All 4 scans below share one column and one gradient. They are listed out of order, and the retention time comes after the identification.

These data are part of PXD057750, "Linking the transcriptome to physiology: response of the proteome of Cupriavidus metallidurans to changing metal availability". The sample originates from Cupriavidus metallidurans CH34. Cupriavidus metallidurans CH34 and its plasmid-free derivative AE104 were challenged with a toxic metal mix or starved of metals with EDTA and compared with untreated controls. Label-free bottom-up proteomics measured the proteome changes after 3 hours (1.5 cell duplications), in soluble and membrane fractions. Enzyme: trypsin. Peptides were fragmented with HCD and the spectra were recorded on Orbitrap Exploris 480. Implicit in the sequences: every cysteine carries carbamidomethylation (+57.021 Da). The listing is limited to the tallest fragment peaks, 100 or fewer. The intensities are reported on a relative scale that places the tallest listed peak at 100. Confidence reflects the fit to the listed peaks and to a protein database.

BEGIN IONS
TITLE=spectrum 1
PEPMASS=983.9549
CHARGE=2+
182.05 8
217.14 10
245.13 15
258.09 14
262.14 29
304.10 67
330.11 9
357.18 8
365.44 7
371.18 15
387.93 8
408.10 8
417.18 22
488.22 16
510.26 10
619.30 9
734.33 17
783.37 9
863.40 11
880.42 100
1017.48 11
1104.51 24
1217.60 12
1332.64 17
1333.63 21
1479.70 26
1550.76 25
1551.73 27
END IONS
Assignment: GDMIAFDISHPCLTFDK - very high
Fragment assignments: y7+ at 880.42, b3+ at 304.10, y2+ at 262.14, y12+ at 1479.70, y9+ at 1104.51, b4+ at 417.18, y11+ isotope at 1333.63, y11+ at 1332.64, b5+ at 488.22, int(PCL) at 371.18, int(MI) at 245.13, int(PC) at 258.09, y10+ at 1217.60, b8+ at 863.40, y8+ at 1017.48, int(MI-CO) at 217.14, y4+ at 510.26, y6+ at 783.37
RT (min): 121.1

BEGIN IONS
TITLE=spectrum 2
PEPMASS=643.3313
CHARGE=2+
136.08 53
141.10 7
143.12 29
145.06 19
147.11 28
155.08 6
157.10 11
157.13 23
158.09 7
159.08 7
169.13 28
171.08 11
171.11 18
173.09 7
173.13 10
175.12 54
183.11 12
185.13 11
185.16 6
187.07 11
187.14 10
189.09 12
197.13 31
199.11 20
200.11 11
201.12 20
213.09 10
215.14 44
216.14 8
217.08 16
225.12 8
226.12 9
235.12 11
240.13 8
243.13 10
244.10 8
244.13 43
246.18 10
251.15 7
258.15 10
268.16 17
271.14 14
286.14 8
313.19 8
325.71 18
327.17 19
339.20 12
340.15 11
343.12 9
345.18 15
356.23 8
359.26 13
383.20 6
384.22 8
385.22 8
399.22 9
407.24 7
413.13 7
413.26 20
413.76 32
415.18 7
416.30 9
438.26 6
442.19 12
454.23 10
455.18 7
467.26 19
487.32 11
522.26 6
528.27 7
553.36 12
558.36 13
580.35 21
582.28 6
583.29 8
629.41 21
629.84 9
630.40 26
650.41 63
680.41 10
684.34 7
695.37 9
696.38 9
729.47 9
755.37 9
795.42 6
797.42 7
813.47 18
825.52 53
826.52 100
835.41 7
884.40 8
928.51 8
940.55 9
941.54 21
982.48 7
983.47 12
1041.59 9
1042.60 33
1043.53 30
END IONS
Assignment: ELDDYPHLKR - very high
Fragment assignments: y5+ at 650.41, y1+ at 175.12, immonium Y at 136.08, a2+ at 215.14, y8+ at 1043.53, y6+ at 813.47, y5++ at 325.71, y4+ at 553.36, b3-H2O+ at 340.15, b2+ at 243.13, y3+ at 416.30, b2-H2O+ at 225.12, y7+ at 928.51, y1-NH3+ at 158.09, b4-H2O+ at 455.18, y6++ at 407.24, y8++ at 522.26
RT (min): 68.5

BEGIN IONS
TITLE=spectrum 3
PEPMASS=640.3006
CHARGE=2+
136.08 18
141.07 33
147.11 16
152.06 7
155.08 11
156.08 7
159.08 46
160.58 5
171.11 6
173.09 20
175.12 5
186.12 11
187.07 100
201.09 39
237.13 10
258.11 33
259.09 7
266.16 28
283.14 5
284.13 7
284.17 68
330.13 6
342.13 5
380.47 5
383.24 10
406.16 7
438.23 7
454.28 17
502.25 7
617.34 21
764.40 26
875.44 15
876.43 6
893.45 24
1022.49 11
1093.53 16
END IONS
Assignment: GEAEQ[Deamidated]FYAVHK - very high
Fragment assignments: b2+ at 187.07, y2+ at 284.17, a2+ at 159.08, int(EA) at 201.09, b3+ at 258.11, y2-H2O+ at 266.16, y6+ at 764.40, y7+ at 893.45, y5+ at 617.34, int(EA-CO) at 173.09, immonium Y at 136.08, y4+ at 454.28, y1+ at 147.11, y9+ at 1093.53, y8+ at 1022.49, int(VH) at 237.13, y3+ at 383.24, int(EQ[Deamidated]F) at 406.16, int(EQ[Deamidated]) at 259.09, y7-NH3+ at 876.43, int(EAE) at 330.13, int(AV) at 171.11
RT (min): 37.3

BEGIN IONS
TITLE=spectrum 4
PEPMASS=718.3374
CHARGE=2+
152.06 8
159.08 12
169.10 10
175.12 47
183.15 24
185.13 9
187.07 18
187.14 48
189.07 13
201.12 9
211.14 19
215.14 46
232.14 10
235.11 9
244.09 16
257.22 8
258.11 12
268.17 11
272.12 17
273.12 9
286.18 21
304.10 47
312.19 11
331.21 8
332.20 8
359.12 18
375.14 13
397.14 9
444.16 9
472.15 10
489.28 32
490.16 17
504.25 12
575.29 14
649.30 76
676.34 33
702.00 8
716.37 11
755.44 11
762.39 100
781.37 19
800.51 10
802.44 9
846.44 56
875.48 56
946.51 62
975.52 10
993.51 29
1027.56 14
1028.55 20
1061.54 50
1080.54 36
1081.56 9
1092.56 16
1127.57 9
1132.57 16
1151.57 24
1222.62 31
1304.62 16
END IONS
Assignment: MGDADALLCGTVGR - very high
Fragment assignments: y7+ at 762.39, y6+ at 649.30, y9+ at 946.51, y8+ at 875.48, y10+ at 1061.54, b3+ at 304.10, y1+ at 175.12, y5+ at 489.28, int(DA) at 187.07, int(GDAD) at 359.12, b5+ at 490.16, y11+ at 1132.57, int(GDA) at 244.09, y13+ at 1304.62, b4+ at 375.14, b2+ at 189.07, int(ADA) at 258.11, int(GT) at 159.08, b5-H2O+ at 472.15, y2+ at 232.14, int(TV) at 201.12, int(AL) at 185.13, y3+ at 331.21
RT (min): 77.4